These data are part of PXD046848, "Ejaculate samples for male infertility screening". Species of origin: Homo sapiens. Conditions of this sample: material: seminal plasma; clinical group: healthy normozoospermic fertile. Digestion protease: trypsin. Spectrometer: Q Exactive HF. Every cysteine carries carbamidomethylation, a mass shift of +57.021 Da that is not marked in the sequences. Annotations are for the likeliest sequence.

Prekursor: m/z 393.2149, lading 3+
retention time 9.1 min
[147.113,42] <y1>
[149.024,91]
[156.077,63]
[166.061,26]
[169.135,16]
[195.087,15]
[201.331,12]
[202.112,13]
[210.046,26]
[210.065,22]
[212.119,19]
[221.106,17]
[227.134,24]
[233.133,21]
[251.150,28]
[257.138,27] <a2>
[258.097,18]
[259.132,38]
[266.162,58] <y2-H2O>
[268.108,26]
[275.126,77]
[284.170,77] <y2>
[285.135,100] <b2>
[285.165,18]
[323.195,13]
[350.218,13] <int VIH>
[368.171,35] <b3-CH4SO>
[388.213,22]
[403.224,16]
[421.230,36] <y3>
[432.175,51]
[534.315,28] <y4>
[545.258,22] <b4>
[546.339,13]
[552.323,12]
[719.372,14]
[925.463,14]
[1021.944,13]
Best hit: FHM[Oxidation]IVIHHK (near certain)
Formula: C55H84N16O11S; Monoisotopic mass: 1176.6226 Da; Precursor mass error: +0.2 ppm; Intensity explained: 37%; Bond coverage: 6 of 8; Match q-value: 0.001; Taxon: Homo sapiens; Measured neutral mass: 1176.623 Da; Residues the ladder does not order: F1-H2, M3-I4